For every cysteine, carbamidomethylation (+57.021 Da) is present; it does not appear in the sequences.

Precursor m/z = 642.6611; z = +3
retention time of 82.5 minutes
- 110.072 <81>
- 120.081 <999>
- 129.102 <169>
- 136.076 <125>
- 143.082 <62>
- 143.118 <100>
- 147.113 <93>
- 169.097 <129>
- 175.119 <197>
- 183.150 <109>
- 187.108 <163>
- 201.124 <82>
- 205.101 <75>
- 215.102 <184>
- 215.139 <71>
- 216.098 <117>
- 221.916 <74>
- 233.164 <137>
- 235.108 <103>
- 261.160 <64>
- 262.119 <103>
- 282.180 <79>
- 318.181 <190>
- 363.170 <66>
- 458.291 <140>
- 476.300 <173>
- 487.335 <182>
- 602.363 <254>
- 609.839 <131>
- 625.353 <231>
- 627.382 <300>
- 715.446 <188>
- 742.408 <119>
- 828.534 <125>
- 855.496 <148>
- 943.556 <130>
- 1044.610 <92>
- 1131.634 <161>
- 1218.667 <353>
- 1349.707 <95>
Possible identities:
#1 VDFNTMSSTDLLN[+0.9840]ALKR - 99%
Modifications: deamidation on N13
Elemental formula: C82H136N22O29S
Monoisotopic mass: 1924.9564 Da
Mass error: +2.6 ppm
Cleavages seen: 11 of 16
Source protein: UDP-glucuronosyltransferase 2B7 (UGT2B7, P16662)
Position in protein: 415-431
Measured neutral mass: 1924.961 Da
Annotation: [(120.081, "F immonium"), (1218.667, "y11"), (602.363, "y5"), (175.119, "y1"), (715.446, "y6"), (215.102, "b2"), (487.335, "y4"), (187.108, "a2"), (1131.634, "y10"), (609.839, "y11^2"), (943.556, "y8"), (828.534, "y7"), (216.098, "internal NT"), (262.119, "internal FN"), (1349.707, "y12"), (1044.610, "y9")]

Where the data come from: Biological source: Homo sapiens. Digestion: trypsin. Fragmentation = HCD.